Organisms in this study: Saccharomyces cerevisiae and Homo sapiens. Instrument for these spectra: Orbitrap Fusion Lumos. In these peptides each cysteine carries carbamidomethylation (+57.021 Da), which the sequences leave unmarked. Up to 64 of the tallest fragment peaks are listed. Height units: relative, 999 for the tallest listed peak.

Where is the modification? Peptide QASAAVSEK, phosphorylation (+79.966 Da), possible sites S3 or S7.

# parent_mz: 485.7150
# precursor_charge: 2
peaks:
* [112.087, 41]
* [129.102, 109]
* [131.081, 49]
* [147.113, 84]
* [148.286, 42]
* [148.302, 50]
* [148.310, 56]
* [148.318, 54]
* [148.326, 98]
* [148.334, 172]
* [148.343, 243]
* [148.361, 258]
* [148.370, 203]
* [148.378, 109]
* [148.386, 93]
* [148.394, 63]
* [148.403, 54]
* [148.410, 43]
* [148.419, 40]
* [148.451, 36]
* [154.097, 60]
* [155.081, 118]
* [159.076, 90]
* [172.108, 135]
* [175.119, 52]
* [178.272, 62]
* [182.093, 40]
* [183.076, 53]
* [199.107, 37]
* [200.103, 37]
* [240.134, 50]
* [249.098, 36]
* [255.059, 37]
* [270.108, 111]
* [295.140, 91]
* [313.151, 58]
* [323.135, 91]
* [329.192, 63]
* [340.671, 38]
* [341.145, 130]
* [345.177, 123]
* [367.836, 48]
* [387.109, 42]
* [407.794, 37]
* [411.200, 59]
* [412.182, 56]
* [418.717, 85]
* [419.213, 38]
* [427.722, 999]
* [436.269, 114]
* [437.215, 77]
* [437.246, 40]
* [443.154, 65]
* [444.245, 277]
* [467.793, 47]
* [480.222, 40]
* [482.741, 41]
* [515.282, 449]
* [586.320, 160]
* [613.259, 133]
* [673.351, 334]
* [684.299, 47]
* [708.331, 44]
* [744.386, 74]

site: S7 | peptide: QASAAVS[Phospho]EK. The site that agrees with y3 at 443.154, y5 at 613.259 and y6 at 684.299 is S7 and not S3.

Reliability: 0.99
Peak identities:
- 147.113: y1
- 443.154: y3
- 613.259: y5
- 684.299: y6
- 200.103: b2
- 129.102: y1-H2O
- 345.177: y3-H3PO4
- 444.245: y4-H3PO4
- 515.282: y5-H3PO4
- 586.320: y6-H3PO4
- 673.351: y7-H3PO4
- 744.386: y8-H3PO4
- 182.093: b2-H2O
- 183.076: b2-NH3
- 270.108: b3-NH3
- 341.145: b4-NH3
- 411.200: b5-H2O
- 412.182: b5-NH3
- 172.108: a2